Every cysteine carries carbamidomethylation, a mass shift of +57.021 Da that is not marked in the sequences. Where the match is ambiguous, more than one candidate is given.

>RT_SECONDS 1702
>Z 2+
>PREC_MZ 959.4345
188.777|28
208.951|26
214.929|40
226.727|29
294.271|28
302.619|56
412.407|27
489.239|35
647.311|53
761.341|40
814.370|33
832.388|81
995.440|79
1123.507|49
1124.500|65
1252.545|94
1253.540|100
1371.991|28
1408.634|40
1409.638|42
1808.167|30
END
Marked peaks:
m/z 489.239: y(4)
m/z 647.311: y(6)
m/z 761.341: y(7)
m/z 814.370: y(8)-H2O
m/z 832.388: y(8)
m/z 995.440: y(9)
m/z 1123.507: y(10)
m/z 1252.545: y(11)
m/z 1253.540: b(12)-H2O
m/z 1408.634: y(13)
m/z 1409.638: y(13) M+1
Match: YTSGTGVEQYANGTGQER, highly likely, 90%
Chemical formula: C79H120N24O32; Error: +2.3 ppm; Intensity explained: 65%; Protein match: Sphingolipid long chain base-responsive protein LSP1 (ASPBRDRAFT_25232, A0A1L9V0Y8); Species: Aspergillus brasiliensis; Order not shown by the fragments: Y1-T5, G6-V7, G13-T14, G15-R18

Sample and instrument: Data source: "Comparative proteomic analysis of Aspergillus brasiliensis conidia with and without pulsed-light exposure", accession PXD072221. The specimen is from Aspergillus brasiliensis CBS 101740. The sample: strain: CBS 101740; material: conidia; treatment: pulsed light; dose: 1.24 J/cm2. Cleavage enzyme: trypsin. Spectra were acquired on Q Exactive HF.